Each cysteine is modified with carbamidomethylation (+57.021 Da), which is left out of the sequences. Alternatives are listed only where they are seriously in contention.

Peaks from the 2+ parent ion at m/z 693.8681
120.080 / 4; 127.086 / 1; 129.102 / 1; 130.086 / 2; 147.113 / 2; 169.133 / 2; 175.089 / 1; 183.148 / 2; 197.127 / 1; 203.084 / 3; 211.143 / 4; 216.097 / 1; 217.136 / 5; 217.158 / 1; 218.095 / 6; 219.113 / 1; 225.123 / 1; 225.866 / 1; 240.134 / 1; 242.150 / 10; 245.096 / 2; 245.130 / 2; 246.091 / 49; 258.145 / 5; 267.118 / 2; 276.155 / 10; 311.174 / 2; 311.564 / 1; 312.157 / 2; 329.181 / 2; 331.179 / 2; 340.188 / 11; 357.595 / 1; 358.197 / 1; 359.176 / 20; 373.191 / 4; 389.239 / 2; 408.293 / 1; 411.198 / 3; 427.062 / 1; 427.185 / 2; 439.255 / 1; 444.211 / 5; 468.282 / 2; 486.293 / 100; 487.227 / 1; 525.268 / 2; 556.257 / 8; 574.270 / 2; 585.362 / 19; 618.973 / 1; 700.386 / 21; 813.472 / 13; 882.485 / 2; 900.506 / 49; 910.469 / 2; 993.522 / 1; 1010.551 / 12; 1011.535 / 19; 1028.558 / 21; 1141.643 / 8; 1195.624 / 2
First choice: (+43.01)-AMLQSIDVPLEK, 90%
Modifications: carbamylation on the N-terminus
Chemical formula: C60H103N15O20S
Monoisotopic mass: 1385.7225 Da
Precursor mass error: -0.6 ppm
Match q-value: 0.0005
Protein's organism: Trichoplusia ni
Measured neutral mass: 1385.722 Da
Order not fixed by the main ion series: A1-M2
Ions assigned: 486.293: y4+ | 246.091: b2+ | 900.506: y8+ | 700.386: y6+ | 1028.558: y9+ | 359.176: b3+ | 585.362: y5+ | 1011.535: y9-NH3+ | 813.472: y7+ | 1010.551: y9-H2O+ | 340.188: int(PLE) | 276.155: y2+ | 242.150: int(LQ) | 556.257: b5-H2O+ | 1141.643: y10+ | 218.095: a2+ | 444.211: int(QSID) | 217.136: int(ML-CO) | 258.145: y2-H2O+ | 211.143: int(PL) | 373.191: int(MLQ) | 574.270: b5+ | 147.113: y1+ | 468.282: y4-H2O+ | 183.148: int(PL-CO) | 329.181: int(LQS) | 389.239: y3+ | 331.179: a3+ | 245.130: int(ML) | 169.133: int(VP-CO) | 311.174: int(LQS-H2O) | 882.485: y8-H2O+ | 312.157: int(DVP) | 130.086: y1-NH3+ | 487.227: b4+ | 216.097: int(QS) | 439.255: int(VPLE) | 129.102: y1-H2O+ | 197.127: int(VP)

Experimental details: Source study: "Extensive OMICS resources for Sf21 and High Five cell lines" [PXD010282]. Species in the dataset: Spodoptera frugiperda and Trichoplusia ni. Sample details: strain: High Five; material: cells; extract: tryptic peptides, high pH reversed-phase prefractionated; method: MaxQuant Andromeda peak list, HCD FTMS. Proteolytic enzyme: trypsin. The software merged each recognised isotope cluster into one peak at charge 1.